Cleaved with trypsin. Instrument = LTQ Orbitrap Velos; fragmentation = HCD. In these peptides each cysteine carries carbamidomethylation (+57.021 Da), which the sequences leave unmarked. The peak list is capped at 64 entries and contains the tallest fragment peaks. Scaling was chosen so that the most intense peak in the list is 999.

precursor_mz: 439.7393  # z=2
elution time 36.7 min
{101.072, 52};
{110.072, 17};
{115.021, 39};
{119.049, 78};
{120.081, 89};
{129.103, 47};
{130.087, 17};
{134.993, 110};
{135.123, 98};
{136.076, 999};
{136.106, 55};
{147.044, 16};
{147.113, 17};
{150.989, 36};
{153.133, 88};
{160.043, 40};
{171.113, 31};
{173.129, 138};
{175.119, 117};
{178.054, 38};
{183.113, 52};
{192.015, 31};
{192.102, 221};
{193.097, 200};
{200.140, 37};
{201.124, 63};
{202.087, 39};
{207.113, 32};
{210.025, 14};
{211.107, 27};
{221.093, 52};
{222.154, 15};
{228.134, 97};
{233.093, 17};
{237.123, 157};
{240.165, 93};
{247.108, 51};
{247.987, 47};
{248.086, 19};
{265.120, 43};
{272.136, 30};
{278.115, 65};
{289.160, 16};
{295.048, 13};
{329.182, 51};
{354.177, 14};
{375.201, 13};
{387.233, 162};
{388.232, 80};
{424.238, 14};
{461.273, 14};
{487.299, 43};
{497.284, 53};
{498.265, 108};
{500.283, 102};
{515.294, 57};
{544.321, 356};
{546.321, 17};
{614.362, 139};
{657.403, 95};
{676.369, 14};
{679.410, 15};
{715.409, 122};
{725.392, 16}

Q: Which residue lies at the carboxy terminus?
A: K, lysine.

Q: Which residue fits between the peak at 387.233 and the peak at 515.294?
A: The peaks are 128.061 apart, matching glutamine (Q) with residue mass 128.059.

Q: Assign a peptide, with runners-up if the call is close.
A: YTVQFSK[Label:13C(6)]
Chance of being right: 0.99

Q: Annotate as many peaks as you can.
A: Y immonium (136.076), y3 (387.233), a2 (237.123), y5 (614.362), internal TV-CO (173.129), y6 (715.409), y4-NH3 (498.265), y1-H2O (135.123), internal VQ (228.134), y2 (240.165), F immonium (120.081), y1 (153.133), internal TV (201.124), y4 (515.294), y1-NH3 (136.106), y4-H2O (497.284), internal TV-H2O (183.113), Q immonium (101.072), b2-H2O (247.108), internal TVQ (329.182), b2 (265.120), internal VQ-CO (200.140), y2-H2O (222.154), internal VQF (375.201)